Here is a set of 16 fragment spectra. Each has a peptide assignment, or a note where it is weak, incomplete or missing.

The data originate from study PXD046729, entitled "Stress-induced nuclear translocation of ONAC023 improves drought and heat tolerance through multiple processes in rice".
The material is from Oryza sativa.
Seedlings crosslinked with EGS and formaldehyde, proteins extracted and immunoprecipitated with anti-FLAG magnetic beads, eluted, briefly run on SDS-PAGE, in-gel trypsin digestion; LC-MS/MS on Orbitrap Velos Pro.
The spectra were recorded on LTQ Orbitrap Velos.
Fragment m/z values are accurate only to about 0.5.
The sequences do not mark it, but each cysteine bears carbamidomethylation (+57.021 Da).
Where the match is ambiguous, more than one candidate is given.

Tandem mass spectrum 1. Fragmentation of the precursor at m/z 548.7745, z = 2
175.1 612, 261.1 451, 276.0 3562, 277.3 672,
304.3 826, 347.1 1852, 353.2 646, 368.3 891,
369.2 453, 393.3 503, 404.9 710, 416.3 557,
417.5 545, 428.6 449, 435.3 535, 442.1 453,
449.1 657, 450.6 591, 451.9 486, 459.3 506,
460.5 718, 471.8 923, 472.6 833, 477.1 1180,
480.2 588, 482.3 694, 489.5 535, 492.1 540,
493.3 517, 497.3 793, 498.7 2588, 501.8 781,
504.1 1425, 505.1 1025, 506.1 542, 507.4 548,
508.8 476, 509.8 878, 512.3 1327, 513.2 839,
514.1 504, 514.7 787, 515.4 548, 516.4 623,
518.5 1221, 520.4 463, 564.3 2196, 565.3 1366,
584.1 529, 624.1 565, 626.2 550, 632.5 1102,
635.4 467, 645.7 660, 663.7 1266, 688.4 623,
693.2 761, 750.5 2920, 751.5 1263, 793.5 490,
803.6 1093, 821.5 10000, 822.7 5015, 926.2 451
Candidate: HHEKIM[Oxidation]ER picked at isotope +1
Reliability: 0.99
Modifications: oxidation on M6
Formula: C45H74N16O14S
Calculated monoisotopic mass: 1094.5291 Da
Cleavages seen: 5 of 7
Precursor neutral mass: 1095.534 Da (M+1 peak)
Interpreted peaks:
175.1: y(1)
304.3: y(2)
347.1: y(5)²⁺
515.4: b(4)-NH3
564.3: y(4)
821.5: y(6)
822.7: y(6) 13C

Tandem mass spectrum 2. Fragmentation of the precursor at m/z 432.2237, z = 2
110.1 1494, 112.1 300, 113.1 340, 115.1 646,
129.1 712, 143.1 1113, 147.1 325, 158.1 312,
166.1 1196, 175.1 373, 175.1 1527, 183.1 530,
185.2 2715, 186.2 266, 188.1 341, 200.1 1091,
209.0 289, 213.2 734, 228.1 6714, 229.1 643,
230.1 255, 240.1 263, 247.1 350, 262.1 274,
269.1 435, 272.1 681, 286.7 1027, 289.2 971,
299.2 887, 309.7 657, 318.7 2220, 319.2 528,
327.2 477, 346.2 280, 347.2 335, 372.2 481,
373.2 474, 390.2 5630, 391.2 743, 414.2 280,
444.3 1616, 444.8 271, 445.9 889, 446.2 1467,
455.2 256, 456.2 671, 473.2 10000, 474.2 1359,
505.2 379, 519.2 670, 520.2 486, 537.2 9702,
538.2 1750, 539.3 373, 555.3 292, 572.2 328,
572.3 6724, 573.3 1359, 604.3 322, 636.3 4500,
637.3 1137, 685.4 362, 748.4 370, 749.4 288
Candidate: PEVM[Oxidation]KDK picked at isotope +1
Reliability: 0.98
Modifications: oxidation on M4
Formula: C36H63N9O13S
Calculated monoisotopic mass: 861.4266 Da
Cleavages seen: 5 of 6
Precursor neutral mass: 862.433 Da (M+1 peak)
Interpreted peaks:
129.1: y(1)-H2O
147.1: y(1)
262.1: y(2)
318.7: y(5)²⁺
372.2: y(3)-H2O
390.2: y(3)
391.2: y(3) 13C
455.2: b(4)-H2O
473.2: b(4)
474.2: b(4) 13C
519.2: y(4)-H2O
537.2: y(4)
538.2: y(4) 13C
636.3: y(5)
637.3: y(5) 13C
748.4: y(6)-NH3

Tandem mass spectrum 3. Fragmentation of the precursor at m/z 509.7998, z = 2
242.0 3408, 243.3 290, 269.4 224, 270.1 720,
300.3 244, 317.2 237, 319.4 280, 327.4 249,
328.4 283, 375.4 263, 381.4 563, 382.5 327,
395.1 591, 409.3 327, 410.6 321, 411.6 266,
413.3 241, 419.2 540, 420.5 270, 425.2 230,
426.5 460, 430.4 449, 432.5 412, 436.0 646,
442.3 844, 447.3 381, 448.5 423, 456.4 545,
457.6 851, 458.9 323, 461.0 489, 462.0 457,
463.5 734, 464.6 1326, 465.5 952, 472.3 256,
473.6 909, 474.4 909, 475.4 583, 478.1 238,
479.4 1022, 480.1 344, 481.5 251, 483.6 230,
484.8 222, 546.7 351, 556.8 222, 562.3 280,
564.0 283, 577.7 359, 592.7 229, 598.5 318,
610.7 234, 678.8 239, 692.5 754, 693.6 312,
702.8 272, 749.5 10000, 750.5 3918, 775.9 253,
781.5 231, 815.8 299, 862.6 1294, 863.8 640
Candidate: RIGM[Oxidation]LRSK[Acetyl]
Reliability: 0.85
Modifications: oxidation on M4 and acetylation on K8
Formula: C42H79N15O12S
Calculated monoisotopic mass: 1017.5753 Da
Precursor error: +9.5 ppm
Cleavages seen: 5 of 7
Precursor neutral mass: 1017.585 Da
Interpreted peaks:
242.0: a(2)
327.4: b(3)
432.5: y(3)
456.4: b(4)-H2O
474.4: b(4)
692.5: y(5)
693.6: y(5) 13C
749.5: y(6)
750.5: y(6) 13C
862.6: y(7)

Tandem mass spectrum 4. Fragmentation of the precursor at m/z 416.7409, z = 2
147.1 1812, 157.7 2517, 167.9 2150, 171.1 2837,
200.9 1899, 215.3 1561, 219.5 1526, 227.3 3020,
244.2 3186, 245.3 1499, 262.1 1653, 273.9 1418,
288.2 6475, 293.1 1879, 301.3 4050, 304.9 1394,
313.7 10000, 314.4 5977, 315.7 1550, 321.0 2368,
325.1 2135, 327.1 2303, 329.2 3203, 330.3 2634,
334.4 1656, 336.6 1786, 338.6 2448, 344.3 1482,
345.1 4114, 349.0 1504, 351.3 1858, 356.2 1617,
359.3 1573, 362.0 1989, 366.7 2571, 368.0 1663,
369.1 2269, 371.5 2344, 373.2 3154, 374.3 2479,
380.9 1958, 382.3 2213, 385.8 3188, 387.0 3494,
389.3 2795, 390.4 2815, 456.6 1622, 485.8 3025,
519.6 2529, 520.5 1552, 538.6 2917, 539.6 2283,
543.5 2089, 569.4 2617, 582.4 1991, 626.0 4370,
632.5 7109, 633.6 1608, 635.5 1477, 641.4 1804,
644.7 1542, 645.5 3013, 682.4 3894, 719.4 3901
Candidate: unassigned
Precursor neutral mass: 831.467 Da

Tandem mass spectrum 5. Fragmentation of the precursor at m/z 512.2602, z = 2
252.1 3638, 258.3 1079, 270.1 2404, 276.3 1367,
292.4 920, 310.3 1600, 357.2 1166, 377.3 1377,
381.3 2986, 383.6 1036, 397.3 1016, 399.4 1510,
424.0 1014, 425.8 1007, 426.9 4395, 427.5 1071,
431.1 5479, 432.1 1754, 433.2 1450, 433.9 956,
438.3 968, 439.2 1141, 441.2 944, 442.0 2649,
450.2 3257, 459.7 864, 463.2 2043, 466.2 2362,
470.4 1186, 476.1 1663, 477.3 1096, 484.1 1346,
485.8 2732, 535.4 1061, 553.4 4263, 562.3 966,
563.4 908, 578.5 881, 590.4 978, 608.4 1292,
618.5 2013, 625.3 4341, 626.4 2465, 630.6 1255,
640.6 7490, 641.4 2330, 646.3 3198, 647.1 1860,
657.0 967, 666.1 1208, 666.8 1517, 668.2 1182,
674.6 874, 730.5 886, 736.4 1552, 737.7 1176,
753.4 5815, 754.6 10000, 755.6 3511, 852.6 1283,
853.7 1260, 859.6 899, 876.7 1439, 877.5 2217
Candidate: VAVELRS[Phospho]K[Acetyl]
Reliability: 0.99
Modifications: phosphorylation on S7 and acetylation on K8
Formula: C41H75N12O16P
Calculated monoisotopic mass: 1022.5162 Da
Precursor error: -10.1 ppm
Cleavages seen: 2 of 7
Precursor neutral mass: 1022.506 Da
Interpreted peaks:
252.1: b(3)-H2O
258.3: y(2)-H3PO4
270.1: b(3)
381.3: b(4)-H2O
399.4: b(4)
625.3: y(4)
754.6: y(5)
755.6: y(5) 13C

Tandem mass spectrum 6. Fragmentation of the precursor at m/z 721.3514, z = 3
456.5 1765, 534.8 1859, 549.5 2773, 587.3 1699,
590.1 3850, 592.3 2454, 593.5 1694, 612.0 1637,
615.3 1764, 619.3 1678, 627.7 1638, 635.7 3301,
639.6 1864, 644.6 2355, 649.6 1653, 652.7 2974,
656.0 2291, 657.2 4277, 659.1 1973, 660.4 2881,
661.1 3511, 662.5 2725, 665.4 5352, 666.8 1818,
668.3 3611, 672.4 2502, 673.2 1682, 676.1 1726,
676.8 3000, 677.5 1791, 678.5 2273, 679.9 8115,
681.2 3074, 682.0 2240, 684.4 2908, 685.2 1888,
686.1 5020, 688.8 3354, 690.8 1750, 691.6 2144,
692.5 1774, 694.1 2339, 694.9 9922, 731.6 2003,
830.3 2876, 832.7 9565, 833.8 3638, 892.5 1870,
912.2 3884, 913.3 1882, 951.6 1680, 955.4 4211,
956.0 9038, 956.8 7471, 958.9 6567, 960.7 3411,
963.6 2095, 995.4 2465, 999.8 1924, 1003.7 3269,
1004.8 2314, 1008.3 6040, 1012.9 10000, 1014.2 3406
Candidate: PT[Phospho]M[Oxidation]S[Phospho]TVVAELK[Acetyl]VALALEK[Acetyl] picked at isotope +2
Reliability: 0.35
Lower-ranked matches: PT[Phospho]M[Oxidation]ST[Phospho]VVAELK[Acetyl]VALALEK[Acetyl] picked at isotope +2 (0.30); PTM[Oxidation]S[Phospho]T[Phospho]VVAELK[Acetyl]VALALEK[Acetyl] picked at isotope +2 (0.25)
The site of the modification is ambiguous.
Precursor neutral mass: 2161.032 Da (M+2 peak)
Interpreted peaks under the best match:
534.8: y(9)²⁺
615.3: y(5)
684.4: y(12)²⁺
686.1: y(6)
694.1: b(5)
955.4: y(8)

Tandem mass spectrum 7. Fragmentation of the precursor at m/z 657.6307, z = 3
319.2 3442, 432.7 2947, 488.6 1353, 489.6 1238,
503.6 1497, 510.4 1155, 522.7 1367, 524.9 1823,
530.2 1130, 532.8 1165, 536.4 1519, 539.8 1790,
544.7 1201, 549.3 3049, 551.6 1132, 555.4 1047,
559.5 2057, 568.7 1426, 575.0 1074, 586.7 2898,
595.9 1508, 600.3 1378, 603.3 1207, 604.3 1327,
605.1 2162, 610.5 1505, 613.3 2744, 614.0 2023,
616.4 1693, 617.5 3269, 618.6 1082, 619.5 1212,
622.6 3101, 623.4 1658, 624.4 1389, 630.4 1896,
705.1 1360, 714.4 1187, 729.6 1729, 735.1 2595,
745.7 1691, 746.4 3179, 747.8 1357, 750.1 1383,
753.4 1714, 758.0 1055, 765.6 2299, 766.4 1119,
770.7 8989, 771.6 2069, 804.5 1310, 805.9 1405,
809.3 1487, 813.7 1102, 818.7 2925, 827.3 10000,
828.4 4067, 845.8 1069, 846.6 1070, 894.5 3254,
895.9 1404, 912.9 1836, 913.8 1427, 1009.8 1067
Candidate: T[Phospho]HDS[Phospho]LLAQVVEEK[Acetyl]EK[Acetyl] picked at isotope +1
Reliability: 0.90
Lower-ranked matches: T[Phospho]HDS[Phospho]LLAQ[Deamidated]VVEEK[Acetyl]EK[Acetyl] (0.05)
The 1 Da shift has two readings: isotope or deamidation.
Modifications: phosphorylation on T1, phosphorylation on S4, acetylation on K13 and acetylation on K15
Formula: C78H130N20O35P2
Calculated monoisotopic mass: 1968.8483 Da
Cleavages seen: 4 of 14
Precursor neutral mass: 1969.870 Da (M+1 peak)
Interpreted peaks under the best match:
319.2: b(2)
617.5: y(4)
618.6: y(4) 13C
714.4: b(5)
746.4: y(5)
809.3: b(6)-H2O
827.3: b(6) or b(13)²⁺

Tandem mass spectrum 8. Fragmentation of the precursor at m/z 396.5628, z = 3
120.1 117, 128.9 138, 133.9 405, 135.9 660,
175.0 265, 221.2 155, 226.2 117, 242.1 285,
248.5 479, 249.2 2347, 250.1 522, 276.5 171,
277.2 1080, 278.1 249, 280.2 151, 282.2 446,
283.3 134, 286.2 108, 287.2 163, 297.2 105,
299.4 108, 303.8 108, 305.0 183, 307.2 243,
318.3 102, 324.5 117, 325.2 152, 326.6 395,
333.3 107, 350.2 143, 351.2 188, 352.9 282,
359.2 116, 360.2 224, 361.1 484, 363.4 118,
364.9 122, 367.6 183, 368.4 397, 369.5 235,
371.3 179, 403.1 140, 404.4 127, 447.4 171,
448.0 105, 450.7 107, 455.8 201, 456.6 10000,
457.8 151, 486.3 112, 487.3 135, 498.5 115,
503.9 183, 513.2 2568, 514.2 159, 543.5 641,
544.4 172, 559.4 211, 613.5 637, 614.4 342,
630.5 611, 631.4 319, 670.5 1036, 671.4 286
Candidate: FTPK[Acetyl]PK[Acetyl]EVR picked at isotope +2
Reliability: 0.65
Lower-ranked matches: [Acetyl]-FTPKPK[Acetyl]EVR picked at isotope +2 (0.15)
The site of the modification is ambiguous.
Precursor neutral mass: 1186.667 Da (M+2 peak)
Interpreted peaks under the best match:
175.0: y(1)
249.2: b(2)
307.2: b(5)²⁺
456.6: b(7)²⁺
613.5: b(5)
614.4: b(5) 13C
670.5: y(5)
671.4: y(5) 13C

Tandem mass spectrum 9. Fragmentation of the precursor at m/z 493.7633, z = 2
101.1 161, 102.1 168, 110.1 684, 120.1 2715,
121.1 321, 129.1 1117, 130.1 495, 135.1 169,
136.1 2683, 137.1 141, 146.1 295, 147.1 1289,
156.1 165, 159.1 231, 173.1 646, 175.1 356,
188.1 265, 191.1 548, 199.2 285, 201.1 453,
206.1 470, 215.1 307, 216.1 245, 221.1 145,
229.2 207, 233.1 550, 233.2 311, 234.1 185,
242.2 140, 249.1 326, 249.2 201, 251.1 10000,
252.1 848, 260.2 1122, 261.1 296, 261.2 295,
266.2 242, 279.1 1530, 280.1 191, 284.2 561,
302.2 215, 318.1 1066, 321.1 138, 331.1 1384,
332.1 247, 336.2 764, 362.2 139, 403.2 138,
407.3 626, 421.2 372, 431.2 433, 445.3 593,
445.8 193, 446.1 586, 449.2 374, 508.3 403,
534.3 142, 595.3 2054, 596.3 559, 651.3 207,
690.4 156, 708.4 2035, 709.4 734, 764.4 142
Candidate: KFNSTM[Oxidation]LK picked at isotope +2
Reliability: 0.98
Modifications: oxidation on M6
Formula: C43H73N11O13S
Calculated monoisotopic mass: 983.5110 Da
Cleavages seen: 5 of 7
Precursor neutral mass: 985.512 Da (M+2 peak)
Interpreted peaks:
120.1: immonium F
129.1: y(1)-H2O
147.1: y(1)
260.2: y(2)
407.3: y(3)
449.2: a(4)
508.3: y(4)
595.3: y(5)
596.3: y(5) 13C
708.4: b(6)-NH3

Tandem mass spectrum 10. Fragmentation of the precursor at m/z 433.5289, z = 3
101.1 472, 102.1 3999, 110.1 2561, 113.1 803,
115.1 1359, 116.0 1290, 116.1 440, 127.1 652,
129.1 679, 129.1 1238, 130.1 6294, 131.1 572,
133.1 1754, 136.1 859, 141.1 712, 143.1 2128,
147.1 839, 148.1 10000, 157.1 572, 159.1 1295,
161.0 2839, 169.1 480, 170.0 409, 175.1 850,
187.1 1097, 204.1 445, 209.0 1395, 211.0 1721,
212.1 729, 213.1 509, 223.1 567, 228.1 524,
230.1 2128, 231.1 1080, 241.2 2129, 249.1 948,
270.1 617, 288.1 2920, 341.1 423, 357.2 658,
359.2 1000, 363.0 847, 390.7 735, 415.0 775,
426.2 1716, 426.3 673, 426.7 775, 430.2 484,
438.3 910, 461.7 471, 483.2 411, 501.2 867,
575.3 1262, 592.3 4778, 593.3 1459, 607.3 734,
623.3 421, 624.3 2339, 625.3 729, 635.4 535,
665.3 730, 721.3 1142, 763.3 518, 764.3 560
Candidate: M[Oxidation]GQRSEHS[Phospho]IR picked at isotope +2
Reliability: 0.95
Modifications: oxidation on M1 and phosphorylation on S8
Formula: C47H82N19O20PS
Calculated monoisotopic mass: 1295.5442 Da
Cleavages seen: 4 of 9
Precursor neutral mass: 1297.565 Da (M+2 peak)
Interpreted peaks:
110.1: immonium H
157.1: y(1)-H2O
175.1: y(1)
187.1: b(2)-H2O
288.1: y(2)
357.2: y(3)-H3PO4
438.3: y(3)-NH3
575.3: y(9)²⁺ or y(4)-NH3
592.3: y(4)
593.3: y(4) 13C
623.3: y(5)-H3PO4
721.3: y(5)

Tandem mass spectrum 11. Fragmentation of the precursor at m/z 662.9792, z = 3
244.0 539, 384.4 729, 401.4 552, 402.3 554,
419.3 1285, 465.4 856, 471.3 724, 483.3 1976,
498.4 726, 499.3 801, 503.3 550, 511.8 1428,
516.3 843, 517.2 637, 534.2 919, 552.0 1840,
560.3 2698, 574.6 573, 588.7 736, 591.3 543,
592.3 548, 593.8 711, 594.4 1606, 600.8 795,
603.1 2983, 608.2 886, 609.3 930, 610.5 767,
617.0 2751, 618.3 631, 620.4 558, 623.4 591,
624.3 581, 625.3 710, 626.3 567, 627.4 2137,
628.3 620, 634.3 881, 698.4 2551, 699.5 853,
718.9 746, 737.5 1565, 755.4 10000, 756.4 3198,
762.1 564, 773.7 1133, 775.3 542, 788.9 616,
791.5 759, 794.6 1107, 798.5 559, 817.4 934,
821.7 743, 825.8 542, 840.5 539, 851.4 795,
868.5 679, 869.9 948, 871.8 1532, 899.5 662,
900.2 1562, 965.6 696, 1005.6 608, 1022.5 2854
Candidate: not identified
Precursor neutral mass: 1985.916 Da

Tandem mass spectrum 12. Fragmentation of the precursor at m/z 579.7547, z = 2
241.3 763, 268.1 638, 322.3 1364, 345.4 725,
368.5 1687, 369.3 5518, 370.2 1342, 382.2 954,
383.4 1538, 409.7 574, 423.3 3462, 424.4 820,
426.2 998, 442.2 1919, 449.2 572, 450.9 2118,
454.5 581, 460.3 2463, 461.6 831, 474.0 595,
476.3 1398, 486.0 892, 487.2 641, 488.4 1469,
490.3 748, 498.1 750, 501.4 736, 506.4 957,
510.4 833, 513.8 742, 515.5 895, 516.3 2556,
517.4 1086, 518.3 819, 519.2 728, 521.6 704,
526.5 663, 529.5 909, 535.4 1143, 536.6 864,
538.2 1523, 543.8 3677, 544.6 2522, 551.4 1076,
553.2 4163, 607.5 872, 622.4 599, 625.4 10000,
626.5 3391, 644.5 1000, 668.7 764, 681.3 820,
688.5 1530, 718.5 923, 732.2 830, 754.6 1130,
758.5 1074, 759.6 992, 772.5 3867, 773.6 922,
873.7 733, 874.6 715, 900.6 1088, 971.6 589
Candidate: K[Acetyl]DTFSPAT[Phospho]K[Acetyl]
Reliability: 0.85
Lower-ranked matches: [Acetyl]-KDTFSPAT[Phospho]K[Acetyl] (0.10)
The site of the modification is ambiguous.
Modifications: acetylation on K1, phosphorylation on T8 and acetylation on K9
Formula: C48H76N11O20P
Calculated monoisotopic mass: 1157.5006 Da
Precursor error: -4.9 ppm
Cleavages seen: 4 of 8
Precursor neutral mass: 1157.495 Da
Interpreted peaks under the best match:
268.1: b(2)-H2O
369.3: b(3)-H2O
516.3: b(4)-H2O
517.4: b(4)-H2O 13C
538.2: y(4)
625.4: y(5)
626.5: y(5) 13C
718.5: b(6)
772.5: y(6)
773.6: y(6) 13C
971.6: y(8)-NH3

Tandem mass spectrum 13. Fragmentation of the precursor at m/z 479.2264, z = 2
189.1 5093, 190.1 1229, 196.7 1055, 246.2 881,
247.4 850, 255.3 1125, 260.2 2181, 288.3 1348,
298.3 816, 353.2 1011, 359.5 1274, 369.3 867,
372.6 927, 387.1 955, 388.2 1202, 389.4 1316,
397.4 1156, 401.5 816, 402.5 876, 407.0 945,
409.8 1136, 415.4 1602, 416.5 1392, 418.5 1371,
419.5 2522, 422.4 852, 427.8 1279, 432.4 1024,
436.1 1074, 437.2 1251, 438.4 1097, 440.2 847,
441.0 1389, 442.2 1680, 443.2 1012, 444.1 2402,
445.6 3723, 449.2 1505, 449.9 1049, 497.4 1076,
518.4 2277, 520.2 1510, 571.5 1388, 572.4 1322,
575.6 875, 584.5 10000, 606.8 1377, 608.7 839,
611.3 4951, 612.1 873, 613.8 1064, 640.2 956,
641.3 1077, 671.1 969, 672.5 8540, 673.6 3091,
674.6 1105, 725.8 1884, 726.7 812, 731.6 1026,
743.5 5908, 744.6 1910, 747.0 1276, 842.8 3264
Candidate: no peptide assigned
Precursor neutral mass: 956.438 Da

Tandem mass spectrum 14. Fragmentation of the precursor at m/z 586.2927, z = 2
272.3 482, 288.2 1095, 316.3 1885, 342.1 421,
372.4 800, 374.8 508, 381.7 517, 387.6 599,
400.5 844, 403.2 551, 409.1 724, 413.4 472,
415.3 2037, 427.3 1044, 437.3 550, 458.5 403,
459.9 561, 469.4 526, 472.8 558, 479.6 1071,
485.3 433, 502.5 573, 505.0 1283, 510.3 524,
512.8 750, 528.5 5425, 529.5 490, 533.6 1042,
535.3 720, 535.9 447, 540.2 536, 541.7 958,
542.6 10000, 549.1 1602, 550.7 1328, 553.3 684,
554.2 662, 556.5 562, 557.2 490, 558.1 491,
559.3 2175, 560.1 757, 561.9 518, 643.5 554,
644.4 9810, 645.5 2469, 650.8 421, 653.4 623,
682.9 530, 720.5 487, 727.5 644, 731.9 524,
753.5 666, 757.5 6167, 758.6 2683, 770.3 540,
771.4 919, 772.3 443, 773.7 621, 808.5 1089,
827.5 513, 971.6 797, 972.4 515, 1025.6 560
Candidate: Y[Phospho]RKDQLVK[Acetyl]
Reliability: 0.85
Modifications: phosphorylation on Y1 and acetylation on K8
Formula: C49H83N14O17P
Calculated monoisotopic mass: 1170.5798 Da
Precursor error: -7.7 ppm
Cleavages seen: 5 of 7
Precursor neutral mass: 1170.571 Da
Interpreted peaks:
288.2: y(2)
372.4: a(2)
400.5: b(2)
510.3: b(3)-H2O
528.5: b(3)
643.5: b(4)
644.4: y(5)
645.5: y(5) 13C
753.5: b(5)-H2O
771.4: b(5)
772.3: b(5) 13C

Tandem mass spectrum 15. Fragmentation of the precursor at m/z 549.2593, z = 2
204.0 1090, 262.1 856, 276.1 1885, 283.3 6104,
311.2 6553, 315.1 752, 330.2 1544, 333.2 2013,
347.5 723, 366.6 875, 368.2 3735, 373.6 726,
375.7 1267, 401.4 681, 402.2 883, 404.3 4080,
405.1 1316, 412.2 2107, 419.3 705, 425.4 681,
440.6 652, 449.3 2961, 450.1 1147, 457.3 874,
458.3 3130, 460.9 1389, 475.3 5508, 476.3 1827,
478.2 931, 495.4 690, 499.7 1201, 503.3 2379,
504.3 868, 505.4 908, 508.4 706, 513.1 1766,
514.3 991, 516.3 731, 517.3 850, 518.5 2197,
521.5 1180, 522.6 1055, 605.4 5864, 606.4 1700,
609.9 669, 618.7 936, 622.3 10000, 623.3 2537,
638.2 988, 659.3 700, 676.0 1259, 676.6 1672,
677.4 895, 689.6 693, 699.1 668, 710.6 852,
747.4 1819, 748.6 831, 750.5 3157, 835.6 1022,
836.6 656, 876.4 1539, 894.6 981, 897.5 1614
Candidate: [Acetyl]-RFEGCGATR picked at isotope +2
Reliability: 0.95
Modifications: acetylation on the N-terminus
Formula: C44H70N16O15S
Calculated monoisotopic mass: 1094.4927 Da
Cleavages seen: 5 of 8
Precursor neutral mass: 1096.504 Da (M+2 peak)
Interpreted peaks:
276.1: y(2)
311.2: y(6)²⁺
330.2: y(3)-NH3
404.3: y(4)
405.1: y(4) 13C
449.3: y(8)²⁺
457.3: b(3)-H2O
458.3: b(3)-NH3
475.3: b(3)
476.3: b(3) 13C
750.5: y(7)
897.5: y(8)

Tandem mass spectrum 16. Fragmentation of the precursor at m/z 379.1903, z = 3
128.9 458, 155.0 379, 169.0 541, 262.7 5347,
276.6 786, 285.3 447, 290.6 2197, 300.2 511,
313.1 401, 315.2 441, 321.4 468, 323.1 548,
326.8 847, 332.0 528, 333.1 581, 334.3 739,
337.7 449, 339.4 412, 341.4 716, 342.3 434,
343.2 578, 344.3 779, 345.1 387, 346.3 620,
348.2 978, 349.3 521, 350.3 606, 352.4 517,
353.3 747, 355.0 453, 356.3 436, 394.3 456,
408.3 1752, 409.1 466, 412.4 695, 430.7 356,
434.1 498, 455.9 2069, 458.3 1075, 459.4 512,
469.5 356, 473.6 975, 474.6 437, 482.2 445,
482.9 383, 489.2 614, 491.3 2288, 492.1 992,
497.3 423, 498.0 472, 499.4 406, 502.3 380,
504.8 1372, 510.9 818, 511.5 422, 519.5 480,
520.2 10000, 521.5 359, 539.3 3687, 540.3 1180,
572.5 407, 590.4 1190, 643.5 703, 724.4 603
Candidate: RK[Acetyl]EAPS[Phospho]PGK[Acetyl] picked at isotope +2
Reliability: 0.80
Lower-ranked matches: [Acetyl]-RKEAPS[Phospho]PGK[Acetyl] picked at isotope +2 (0.10)
The site of the modification is ambiguous.
Precursor neutral mass: 1134.549 Da (M+2 peak)
Interpreted peaks under the best match:
290.6: y(6)-H3PO4²⁺
326.8: y(8)³⁺
343.2: y(3)
473.6: b(8)²⁺